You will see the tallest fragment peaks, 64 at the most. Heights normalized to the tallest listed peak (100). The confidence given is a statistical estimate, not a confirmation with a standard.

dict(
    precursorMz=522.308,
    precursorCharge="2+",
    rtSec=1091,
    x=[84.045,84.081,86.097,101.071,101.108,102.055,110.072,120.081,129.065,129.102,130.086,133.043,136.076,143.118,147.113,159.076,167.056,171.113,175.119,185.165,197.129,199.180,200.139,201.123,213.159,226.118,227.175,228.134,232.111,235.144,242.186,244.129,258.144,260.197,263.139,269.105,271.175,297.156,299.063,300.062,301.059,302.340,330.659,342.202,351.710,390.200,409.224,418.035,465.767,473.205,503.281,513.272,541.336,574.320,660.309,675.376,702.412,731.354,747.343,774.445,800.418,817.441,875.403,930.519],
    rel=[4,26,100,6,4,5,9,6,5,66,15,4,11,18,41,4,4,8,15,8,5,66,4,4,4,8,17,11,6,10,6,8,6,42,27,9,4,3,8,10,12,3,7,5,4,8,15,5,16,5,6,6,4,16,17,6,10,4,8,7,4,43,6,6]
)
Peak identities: 147.113 -> y1 +K, 390.200 -> y3 +NE, 503.281 -> y4 +I, 574.320 -> y5 +A, 702.412 -> y6 +K, 351.710 -> y6(2+), 817.441 -> y7 +D, 409.224 -> y7(2+), 930.519 -> y8 +I, 465.767 -> y8(2+), 227.175 -> b2 +LI, 342.202 -> b3 +D, 541.336 -> b5 +KA, 129.102 -> y1-18, 130.086 -> y1-17, 258.144 -> y2-18, 800.418 -> y7-17, 199.180 -> a2, 200.139 -> KA internal, 228.134 -> IN internal, 244.129 -> DK internal, 84.045 -> immonium E-18, 84.081 -> immonium K-17, 86.097 -> immonium L/I, 101.108 -> immonium K, 102.055 -> immonium E
Possible sequences: {"LIDKAINEK": "very high"}
PTMs: none
Elemental formula: C46H82N12O15
Explained intensity: 61%
Backbone bonds with an ion: 7 of 8
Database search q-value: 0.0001
Observed mass: 1042.601 Da

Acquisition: Proteolysis: trypsin.